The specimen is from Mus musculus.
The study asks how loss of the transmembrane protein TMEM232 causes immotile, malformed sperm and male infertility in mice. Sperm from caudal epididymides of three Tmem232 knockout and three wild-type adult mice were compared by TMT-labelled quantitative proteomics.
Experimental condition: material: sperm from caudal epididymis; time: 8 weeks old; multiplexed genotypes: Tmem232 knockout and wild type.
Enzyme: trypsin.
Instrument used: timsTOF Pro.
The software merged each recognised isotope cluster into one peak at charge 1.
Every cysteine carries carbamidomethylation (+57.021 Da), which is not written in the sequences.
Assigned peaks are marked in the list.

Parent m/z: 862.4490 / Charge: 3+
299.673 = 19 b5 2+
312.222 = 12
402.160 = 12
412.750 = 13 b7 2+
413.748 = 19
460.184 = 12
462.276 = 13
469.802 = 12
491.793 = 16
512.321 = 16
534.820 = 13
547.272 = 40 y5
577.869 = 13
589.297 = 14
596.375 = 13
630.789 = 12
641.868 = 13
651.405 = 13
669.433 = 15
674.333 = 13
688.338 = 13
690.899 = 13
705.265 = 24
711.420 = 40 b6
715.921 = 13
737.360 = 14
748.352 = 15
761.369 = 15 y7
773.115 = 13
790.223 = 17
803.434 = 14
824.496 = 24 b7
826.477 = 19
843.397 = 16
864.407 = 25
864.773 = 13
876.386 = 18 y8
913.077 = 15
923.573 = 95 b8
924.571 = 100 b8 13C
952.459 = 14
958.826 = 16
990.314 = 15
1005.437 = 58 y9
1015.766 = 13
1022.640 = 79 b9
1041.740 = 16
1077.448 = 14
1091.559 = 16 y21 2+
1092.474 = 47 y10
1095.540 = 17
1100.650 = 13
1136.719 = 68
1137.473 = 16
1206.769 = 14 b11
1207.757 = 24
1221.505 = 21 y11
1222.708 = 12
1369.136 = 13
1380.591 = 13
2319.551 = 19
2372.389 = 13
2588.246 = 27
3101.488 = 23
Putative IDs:
* KQFPPILVVLASAESEDDVEEAAK [0.99]
Modifications: none
Calculated monoisotopic mass: 2584.3272 Da
Precursor mass error: -0.8 ppm
Matched intensity: 43%
Measured neutral mass: 2584.325 Da
Order not fixed by the main ion series: K1-F3, L10-A11, S12-A13, D18-V19, E20-K24